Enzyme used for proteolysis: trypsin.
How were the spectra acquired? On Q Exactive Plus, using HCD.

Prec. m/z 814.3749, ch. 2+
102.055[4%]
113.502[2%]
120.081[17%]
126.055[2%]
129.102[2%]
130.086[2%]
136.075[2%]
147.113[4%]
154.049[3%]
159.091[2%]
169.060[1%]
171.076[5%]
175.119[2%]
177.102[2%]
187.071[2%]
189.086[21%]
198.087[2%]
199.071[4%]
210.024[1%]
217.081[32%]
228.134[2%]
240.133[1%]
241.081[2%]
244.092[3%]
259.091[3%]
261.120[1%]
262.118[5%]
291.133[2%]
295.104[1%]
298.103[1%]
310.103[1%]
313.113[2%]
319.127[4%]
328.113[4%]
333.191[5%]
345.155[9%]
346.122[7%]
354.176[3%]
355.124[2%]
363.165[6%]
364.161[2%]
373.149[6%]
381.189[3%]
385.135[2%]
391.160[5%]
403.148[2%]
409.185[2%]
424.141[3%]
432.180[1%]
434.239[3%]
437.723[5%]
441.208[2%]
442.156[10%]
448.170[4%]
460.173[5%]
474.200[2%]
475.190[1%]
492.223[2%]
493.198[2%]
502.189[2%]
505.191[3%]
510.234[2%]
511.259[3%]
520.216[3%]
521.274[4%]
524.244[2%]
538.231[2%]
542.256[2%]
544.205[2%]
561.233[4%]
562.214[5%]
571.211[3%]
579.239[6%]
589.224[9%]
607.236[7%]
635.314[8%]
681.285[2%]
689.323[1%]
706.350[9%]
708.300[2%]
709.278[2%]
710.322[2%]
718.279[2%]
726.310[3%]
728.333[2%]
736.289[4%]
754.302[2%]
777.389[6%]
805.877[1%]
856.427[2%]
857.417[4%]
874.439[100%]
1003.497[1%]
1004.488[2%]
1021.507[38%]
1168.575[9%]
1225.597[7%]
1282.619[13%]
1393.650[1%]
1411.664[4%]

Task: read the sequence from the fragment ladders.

The precursor ion at m/z 814.3749 carries charge 2+, so its neutral mass is 1626.735 Da.

The y series goes from the C-terminus, and its starting value is water plus a proton (19.018):
y1 147.113: +128.095 = K
y2 333.191: +186.078 = W
y3 434.239: +101.048 = T
y4 521.274: +87.035 = S
y5 635.314: +114.040 = N
y6 706.350: +71.036 = A
y7 777.389: +71.039 = A
y8 874.439: +97.050 = P
y9 1021.507: +147.068 = F
y10 1168.575: +147.068 = F
y11 1225.597: +57.022 = G
y12 1282.619: +57.022 = G
y13 1411.664: +129.045 = E
From the final y ion to the whole peptide (MH+): 216.08 = a gap that could be D + T, or E + S

Beginning at a proton (1.007), read the b ions from the N-terminus:
b2 217.081: +216.074 = a gap that could be D + T, or E + S
b3 346.122: +129.041 = E
b4 403.148: +57.026 = G
b6 607.236: +204.088 = a gap that could be F + G
b7 754.302: +147.066 = F

Putting the steps together: (216.074 Da)EGGFFPAANSTWK. This is not a full sequence.

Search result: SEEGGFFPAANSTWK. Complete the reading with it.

216.074: SE, 216.075 by calculation
Whole peptide: calculated 1626.731 Da, measured 1626.735.

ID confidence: firm, 99%
Peak labels: 874.439 y8, 1021.507 y9, 217.081 b2, 189.086 a2, 120.081 imm F, 1282.619 y12, 442.156 b5-H2O, 589.224 b6-H2O, 1168.575 y10, 706.350 y6, 635.314 y5, 346.122 b3, 607.236 b6, 1225.597 y11, 579.239 a6, 777.389 y7, 437.723 y8++, 333.191 y2, 262.118 internal GGF, 391.160 internal EGGF, 521.274 y4, 1411.664 y13, 147.113 y1, 736.289 b7-H2O, 199.071 b2-H2O, 102.055 imm E, 857.417 y8-NH3, 328.113 b3-H2O, 511.259 y9++, 726.310 a7, 434.239 y3, 354.176 internal PAAN, 244.092 internal EGG, 259.091 internal EE, 754.302 b7, 856.427 y8-H2O, 441.208 internal PAANS, 130.086 y1-NH3, 241.081 internal EE-H2O, 129.102 y1-H2O, 187.071 internal EG, 385.135 b4-H2O, 1004.488 y9-NH3, 403.148 b4, 159.091 imm W, 409.185 internal GGFF, 542.256 internal PAANST, 689.323 y6-NH3, 240.133 internal PAA, 169.060 internal EG-H2O, 1003.497 y9-H2O, 1393.650 y13-H2O